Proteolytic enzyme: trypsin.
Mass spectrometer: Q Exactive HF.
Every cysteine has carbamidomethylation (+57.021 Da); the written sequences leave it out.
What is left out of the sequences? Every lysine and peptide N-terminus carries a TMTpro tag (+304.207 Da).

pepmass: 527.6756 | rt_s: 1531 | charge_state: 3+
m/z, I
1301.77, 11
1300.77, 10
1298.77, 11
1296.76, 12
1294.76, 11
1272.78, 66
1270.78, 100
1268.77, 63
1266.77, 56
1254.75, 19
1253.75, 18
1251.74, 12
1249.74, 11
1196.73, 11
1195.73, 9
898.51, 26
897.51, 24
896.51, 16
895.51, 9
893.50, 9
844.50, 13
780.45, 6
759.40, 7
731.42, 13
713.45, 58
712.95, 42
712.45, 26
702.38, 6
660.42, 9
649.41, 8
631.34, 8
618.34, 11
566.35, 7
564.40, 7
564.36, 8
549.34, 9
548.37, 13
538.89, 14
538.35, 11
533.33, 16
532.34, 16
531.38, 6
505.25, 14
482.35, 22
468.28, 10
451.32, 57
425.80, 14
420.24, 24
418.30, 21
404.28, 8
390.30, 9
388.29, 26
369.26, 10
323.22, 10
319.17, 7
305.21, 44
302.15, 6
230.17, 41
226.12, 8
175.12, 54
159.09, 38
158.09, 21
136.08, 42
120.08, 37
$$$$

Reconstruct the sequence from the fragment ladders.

The 3+ precursor at m/z 527.6756 corresponds to a neutral mass of 1580.005 Da.

We read the y series from the C-terminus, starting from water plus a proton (19.018):
y1 175.12: +156.10 = R
y3 319.17: +144.05 = a gap (could be G + S, in either order)
y4 505.25: +186.08 = W
y5 618.34: +113.09 = L/I
y6 731.42: +113.08 = L/I
y7 844.50: +113.08 = L/I
What remains between the final y ion and the whole peptide (MH+)? 736.51 = K(+304.21) with the terminal +304.21

That gives KLLLW{144.05}R; these steps do not settle the rest. L stands for leucine or isoleucine, which have the same mass.

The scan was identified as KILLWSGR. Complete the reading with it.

144.05 = SG (calculated 144.053)
The peptide's calculated mass is 1580.006 Da.

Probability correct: 99%
Fragment matches:
| m/z | ion |
|---|---|
| 175.12 | y1 |
| 305.21 | whole tag |
| 159.09 | Imm-W |
| 482.35 | b3²⁺ |
| 158.09 | y1-NH3 |
| 538.89 | b4²⁺ |
| 505.25 | y4 |
| 425.80 | b2²⁺ |
| 731.42 | y6 |
| 844.50 | y7 |
| 618.34 | y5 |
| 369.26 | b1²⁺ |
| 319.17 | y3 |
| 302.15 | y3-NH3 |